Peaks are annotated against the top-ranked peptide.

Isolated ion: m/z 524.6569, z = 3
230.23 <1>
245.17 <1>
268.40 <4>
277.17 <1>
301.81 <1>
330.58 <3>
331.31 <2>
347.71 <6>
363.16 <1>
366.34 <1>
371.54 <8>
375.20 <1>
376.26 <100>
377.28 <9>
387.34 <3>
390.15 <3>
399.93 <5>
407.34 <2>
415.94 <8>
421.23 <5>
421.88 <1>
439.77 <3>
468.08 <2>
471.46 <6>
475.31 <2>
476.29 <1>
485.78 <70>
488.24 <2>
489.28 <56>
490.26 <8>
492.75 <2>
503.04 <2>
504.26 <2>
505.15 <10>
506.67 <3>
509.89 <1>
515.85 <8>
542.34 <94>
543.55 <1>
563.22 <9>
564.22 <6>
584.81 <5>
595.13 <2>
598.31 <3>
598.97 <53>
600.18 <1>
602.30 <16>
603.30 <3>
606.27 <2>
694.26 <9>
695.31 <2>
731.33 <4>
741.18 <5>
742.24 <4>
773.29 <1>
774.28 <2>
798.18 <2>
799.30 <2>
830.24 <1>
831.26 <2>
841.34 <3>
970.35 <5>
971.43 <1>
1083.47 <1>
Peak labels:
y1	376.26
y2	489.28
y3	602.30
y4	731.33
y5++	439.77
b4	694.26
b4++	347.71
b5	841.34
b5++	421.23
b6	970.35
b6++	485.78
b7	1083.47
b7++	542.34
b8++	598.97
y1 13C	377.28
y2 13C	490.26
b4 13C	695.31
b6 13C	971.43
Call: [TMT6plex]-HVEVFELLK[TMT6plex] (0.99)
Modifications: a TMT 6/10/11-plex tag on the N-terminus and a TMT 6/10/11-plex tag on K9
Chemical formula: C69[13C]8H124N14[15N]2O18
Mass error: +0.0 ppm
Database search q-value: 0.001
From protein: Multiple PDZ domain protein (MPDZ, O75970)
Location: 134-142
Precursor neutral mass: 1570.949 Da

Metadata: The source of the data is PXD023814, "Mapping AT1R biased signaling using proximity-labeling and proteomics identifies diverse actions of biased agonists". The sample was sourced from Homo sapiens. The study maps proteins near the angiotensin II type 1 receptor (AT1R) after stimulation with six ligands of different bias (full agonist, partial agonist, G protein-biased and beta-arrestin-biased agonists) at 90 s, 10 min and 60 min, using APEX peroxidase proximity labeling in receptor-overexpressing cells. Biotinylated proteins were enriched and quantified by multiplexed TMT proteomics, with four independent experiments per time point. Sample conditions: material: cells (streptavidin-enriched proximity-labeled proteins); genotype: doxycycline-inducible AT1R-APEX overexpression; extract: biotin-streptavidin enrichment; method: TMT multiplexed labeling, Orbitrap. Enzyme: trypsin. Fragmentation was carried out by CID. Low-resolution MS/MS; allow 0.5 m/z on fragment masses.